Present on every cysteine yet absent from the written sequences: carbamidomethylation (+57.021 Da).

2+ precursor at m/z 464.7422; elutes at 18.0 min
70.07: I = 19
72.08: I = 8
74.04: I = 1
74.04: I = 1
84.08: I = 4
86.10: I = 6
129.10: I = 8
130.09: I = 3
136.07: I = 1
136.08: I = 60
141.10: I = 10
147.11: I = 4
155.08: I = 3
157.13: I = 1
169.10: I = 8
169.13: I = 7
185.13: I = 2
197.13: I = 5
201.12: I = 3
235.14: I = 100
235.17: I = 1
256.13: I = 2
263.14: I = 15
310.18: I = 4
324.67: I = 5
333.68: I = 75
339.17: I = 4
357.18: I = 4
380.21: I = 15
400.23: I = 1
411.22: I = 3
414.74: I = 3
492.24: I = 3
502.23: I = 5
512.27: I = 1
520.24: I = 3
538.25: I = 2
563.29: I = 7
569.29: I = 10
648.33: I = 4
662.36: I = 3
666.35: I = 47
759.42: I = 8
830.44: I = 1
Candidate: YVPGTTYK, 0.99
Mods: none; Monoisotopic mass: 927.4702 Da; Precursor error: -0.4 ppm; Intensity explained: 82%; Backbone bonds with an ion: 6 of 7; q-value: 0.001; Protein: Apolipophorin (PSYICH_LOCUS3168, A0A9P0CET2); Precursor neutral mass: 927.470 Da; Residues the ladder does not order: Y1-V2
Peak assignments: 147.11 [y1]; 310.18 [y2]; 411.22 [y3]; 512.27 [y4]; 569.29 [y5]; 666.35 [y6]; 333.68 [y6^2]; 263.14 [b2]; 129.10 [y1-18]; 130.09 [y1-17]; 648.33 [y6-18]; 324.67 [y6-18^2]; 235.14 [a2]; 155.08 [int(PG)]; 169.13 [int(VP-28)]; 197.13 [int(VP)]; 256.13 [int(PGT)]; 357.18 [int(PGTT)]; 520.24 [int(PGTTY)]; 70.07 [imm(P)]; 72.08 [imm(V)]; 84.08 [imm(K-17)]; 136.08 [imm(Y)]

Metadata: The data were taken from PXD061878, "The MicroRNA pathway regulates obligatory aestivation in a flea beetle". The specimen is from Psylliodes chrysocephalus. Conditions of this sample: material: whole body, adult females (pool of 4). Proteins were proteolysed with trypsin. Spectra were acquired by HCD fragmentation; the instrument was Q Exactive.